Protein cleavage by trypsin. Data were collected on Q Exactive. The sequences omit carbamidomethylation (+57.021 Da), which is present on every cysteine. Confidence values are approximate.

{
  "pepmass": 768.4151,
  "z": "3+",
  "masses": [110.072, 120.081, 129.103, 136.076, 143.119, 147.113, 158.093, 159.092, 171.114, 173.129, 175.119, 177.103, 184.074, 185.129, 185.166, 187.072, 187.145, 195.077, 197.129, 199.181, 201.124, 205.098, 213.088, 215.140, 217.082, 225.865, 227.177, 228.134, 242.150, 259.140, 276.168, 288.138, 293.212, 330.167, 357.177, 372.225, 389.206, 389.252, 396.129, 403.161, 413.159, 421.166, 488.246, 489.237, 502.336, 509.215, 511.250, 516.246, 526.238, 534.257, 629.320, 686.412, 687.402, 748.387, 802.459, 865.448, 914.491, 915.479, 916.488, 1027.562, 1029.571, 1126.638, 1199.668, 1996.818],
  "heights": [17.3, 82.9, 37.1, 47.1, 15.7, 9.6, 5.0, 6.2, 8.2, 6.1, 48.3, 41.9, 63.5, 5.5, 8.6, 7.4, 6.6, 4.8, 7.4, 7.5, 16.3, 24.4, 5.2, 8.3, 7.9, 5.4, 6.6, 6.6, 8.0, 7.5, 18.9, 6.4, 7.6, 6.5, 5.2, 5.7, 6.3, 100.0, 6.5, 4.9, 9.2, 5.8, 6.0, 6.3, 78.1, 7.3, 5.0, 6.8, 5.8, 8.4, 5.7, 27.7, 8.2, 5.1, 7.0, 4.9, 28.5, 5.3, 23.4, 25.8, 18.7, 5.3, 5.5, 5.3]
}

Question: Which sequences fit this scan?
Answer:
- GFTDLLTDAGLAVLNNWLLTR (firm, 99%)

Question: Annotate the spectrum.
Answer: 120.08 [imm. F], 143.12 [int(GL-CO)], 158.09 [y1-NH3+], 159.09 [imm. W], 171.11 [int(GL)], 175.12 [y1+], 177.10 [a2+], 185.13 [int(LA)], 187.07 [int(DA)], 187.15 [int(LT-CO)], 197.13 [int(LT-H2O)], 199.18 [int(LL-CO)], 205.10 [b2+], 215.14 [int(LT)], 217.08 [int(TD)], 227.18 [int(LL)], 228.13 [int(LN)], 242.15 [int(AGL)], 259.14 [y2-NH3+], 276.17 [y2+], 288.14 [b3-H2O+], 330.17 [int(TDL)], 357.18 [int(DAGL)], 372.23 [y3-NH3+], 389.25 [y3+], 403.16 [b4-H2O+], 421.17 [b4+], 502.34 [y4+], 516.25 [b5-H2O+], 534.26 [b5+], 629.32 [b6-H2O+], 748.39 [b7+], 802.46 [y6+], 916.49 [y7+], 1029.57 [y8+]

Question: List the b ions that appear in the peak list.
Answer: b2, b4, b5 and b7.